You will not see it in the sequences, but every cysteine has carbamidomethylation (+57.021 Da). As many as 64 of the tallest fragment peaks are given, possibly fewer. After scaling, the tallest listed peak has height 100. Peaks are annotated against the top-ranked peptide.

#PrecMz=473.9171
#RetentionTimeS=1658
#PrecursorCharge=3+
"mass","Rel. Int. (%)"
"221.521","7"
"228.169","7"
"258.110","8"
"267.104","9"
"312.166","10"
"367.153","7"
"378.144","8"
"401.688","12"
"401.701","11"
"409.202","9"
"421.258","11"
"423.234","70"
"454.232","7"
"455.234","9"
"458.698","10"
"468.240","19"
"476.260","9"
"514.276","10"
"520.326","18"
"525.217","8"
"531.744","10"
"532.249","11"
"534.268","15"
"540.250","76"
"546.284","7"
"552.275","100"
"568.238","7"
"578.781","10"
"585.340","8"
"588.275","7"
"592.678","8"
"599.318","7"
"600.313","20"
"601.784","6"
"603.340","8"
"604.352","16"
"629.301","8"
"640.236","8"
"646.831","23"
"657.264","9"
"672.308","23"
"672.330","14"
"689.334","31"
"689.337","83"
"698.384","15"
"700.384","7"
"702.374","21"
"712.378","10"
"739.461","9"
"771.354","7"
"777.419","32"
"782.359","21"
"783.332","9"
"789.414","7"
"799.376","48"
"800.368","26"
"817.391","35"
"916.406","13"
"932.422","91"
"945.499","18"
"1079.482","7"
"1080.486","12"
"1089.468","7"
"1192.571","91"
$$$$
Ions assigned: 423.234 is y3+; 552.275 is y4+; 689.337 is y5+; 817.391 is y6+; 409.202 is y6++; 932.422 is y7+; 1079.482 is y8+; 540.250 is y8++; 1192.571 is y9+; 228.169 is b2+; 603.340 is b5+; 534.268 is y4-H2O+; 672.308 is y5-NH3+; 799.376 is y6-H2O+; 800.368 is y6-NH3+; 531.744 is y8-NH3++; 588.275 is y9-NH3++; 585.340 is b5-H2O+; 468.240 is precursor-NH3+++; 532.249 is y8-NH3++ 13C
Assignment: KVLFDQHEFTR
How sure: very high, 99%
Modified residues: none; Molecular formula: C65H98N18O18; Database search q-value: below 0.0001; Protein match: Cyclohexanone monooxygenase (CCNA_01410, A0A0H3C9A6); Position in protein: 254-264; Taxon: Caulobacter vibrioides; Precursor neutral mass: 1418.729 Da

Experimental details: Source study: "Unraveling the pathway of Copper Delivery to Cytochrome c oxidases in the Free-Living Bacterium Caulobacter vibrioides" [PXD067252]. Species: Caulobacter vibrioides NA1000. Sample details: strain: NA1000; material: whole cells. The sample was digested using trypsin. Instrument = timsTOF Pro.